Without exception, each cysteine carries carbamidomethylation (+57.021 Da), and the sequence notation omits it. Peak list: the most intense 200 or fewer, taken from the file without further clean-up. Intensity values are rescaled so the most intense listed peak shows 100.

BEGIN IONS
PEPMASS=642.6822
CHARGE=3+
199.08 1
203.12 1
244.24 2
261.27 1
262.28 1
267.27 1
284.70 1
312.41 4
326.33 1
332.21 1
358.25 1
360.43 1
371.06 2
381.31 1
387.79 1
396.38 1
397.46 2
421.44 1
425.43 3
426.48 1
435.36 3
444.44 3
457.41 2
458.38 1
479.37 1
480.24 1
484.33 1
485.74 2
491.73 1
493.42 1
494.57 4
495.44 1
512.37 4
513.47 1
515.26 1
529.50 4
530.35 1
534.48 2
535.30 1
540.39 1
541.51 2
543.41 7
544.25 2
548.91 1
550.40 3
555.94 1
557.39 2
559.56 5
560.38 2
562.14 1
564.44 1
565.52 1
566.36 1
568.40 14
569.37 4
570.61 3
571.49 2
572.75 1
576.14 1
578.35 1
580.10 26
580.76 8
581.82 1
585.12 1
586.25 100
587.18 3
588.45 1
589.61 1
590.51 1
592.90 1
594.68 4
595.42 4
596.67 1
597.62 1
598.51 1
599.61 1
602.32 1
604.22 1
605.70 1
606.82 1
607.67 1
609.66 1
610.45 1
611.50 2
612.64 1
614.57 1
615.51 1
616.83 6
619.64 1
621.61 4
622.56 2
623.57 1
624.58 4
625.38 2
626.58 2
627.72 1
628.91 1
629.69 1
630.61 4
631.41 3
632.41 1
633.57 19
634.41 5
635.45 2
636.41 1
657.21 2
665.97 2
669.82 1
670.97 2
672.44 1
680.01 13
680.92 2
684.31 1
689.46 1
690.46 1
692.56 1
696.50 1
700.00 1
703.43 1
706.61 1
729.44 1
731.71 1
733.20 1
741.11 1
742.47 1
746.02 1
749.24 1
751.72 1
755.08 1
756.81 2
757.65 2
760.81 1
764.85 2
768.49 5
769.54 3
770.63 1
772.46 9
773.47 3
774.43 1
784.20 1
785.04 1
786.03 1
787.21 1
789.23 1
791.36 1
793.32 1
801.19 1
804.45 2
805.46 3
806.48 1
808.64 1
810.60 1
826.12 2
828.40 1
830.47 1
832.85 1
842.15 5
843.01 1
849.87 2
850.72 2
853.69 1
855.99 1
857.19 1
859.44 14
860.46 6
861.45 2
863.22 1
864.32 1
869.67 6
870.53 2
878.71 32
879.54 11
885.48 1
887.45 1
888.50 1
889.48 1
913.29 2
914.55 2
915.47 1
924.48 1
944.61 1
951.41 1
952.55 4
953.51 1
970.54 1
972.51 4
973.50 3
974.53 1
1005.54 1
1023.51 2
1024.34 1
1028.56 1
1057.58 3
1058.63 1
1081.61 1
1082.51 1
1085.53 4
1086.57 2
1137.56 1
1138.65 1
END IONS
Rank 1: VAPEEHPALLTEAPLNPK, probable, 90%
PTMs: none; Theoretical neutral mass: 1925.0258 Da; Error: -0.5 ppm; Intensity explained: 38%; Backbone bonds with an ion: 5 of 17; Observed mass: 1925.025 Da
Interpreted peaks: 529.50: b10++ | 550.40: y5-H2O | 568.40: y5 | 569.37: y5 isotope | 580.10: b11++ | 586.25: y16+++ | 680.01: b13++ | 768.49: y7 | 769.54: y7 isotope | 842.15: b16++ | 878.71: y16++ | 1057.58: b10 | 1058.63: b10 isotope

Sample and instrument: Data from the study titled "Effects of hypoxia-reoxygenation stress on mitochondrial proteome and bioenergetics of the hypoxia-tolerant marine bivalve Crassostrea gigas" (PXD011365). The specimen is from Magallana gigas. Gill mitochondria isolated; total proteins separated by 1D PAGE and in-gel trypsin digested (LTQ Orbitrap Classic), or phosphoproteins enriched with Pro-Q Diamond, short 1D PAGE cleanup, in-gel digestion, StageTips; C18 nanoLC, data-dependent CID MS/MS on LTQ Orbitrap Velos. Conditions of this sample: material: gill mitochondria; extract: phosphoprotein-enriched mitochondrial proteins. The sample was digested using trypsin. The fragment scans are low resolution (about ±0.5 m/z).